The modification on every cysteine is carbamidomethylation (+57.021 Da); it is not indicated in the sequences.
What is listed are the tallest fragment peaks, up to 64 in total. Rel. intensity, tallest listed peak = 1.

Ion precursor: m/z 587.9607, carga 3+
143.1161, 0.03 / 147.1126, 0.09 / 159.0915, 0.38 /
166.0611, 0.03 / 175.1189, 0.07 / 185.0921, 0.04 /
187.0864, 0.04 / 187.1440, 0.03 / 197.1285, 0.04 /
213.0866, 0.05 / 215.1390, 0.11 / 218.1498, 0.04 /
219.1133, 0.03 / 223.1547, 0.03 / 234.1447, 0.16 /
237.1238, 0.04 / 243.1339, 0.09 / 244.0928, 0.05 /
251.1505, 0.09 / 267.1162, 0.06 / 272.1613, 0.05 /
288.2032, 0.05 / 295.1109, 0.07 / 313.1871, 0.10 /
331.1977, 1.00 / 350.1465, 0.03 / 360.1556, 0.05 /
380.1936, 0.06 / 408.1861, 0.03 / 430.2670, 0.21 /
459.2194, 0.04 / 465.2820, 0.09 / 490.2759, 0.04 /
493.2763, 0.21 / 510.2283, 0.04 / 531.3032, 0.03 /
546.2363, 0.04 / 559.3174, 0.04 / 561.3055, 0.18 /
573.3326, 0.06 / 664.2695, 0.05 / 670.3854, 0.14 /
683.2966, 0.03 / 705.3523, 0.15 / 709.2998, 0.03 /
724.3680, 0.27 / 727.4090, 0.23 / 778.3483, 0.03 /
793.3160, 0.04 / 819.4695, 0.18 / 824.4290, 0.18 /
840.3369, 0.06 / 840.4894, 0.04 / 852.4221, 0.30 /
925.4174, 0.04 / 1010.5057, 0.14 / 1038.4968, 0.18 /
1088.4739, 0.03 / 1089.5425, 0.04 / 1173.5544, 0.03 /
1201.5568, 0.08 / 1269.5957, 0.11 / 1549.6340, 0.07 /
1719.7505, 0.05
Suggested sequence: LEIHPDFWYMVPSK
Conf.: 99%
Theoretical neutral mass: 1760.8596 Da | Measured neutral mass: 1760.860 Da | Stretches of unproven order: L1-E2, I3-H4, P5-D6
Fragment matches:
ion	m/z
y1	147.1126
Imm-W	159.0915
internal-PS	185.0921
internal-VP	197.1285
internal-PD	213.0866
a2	215.1390
internal-IH-CO	223.1547
y2	234.1447
b2	243.1339
internal-IH	251.1505
internal-YM-CO	267.1162
internal-YM	295.1109
y3-H2O	313.1871
y3	331.1977
internal-WY	350.1465
internal-PDF	360.1556
internal-EIH	380.1936
y4	430.2670
a4	465.2820
b4	493.2763
internal-PDFW	546.2363
y5	561.3055
b6	705.3523
internal-PDFWY	709.2998
y6	724.3680
a7	824.4290
internal-PDFWYM	840.3369
b7	852.4221
a8	1010.5057
b8	1038.4968
b9	1201.5568
y10	1269.5957

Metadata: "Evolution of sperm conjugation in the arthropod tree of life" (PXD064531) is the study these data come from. Recorded for this sample: organism: Cuerna striata; material: spermatostyles (pooled from several males); extract: SDS-PAGE gel slice, in-gel tryptic digest; fraction: gel slice 2. The peptides come from proteins digested with trypsin. MS/MS acquired on Orbitrap Fusion Lumos.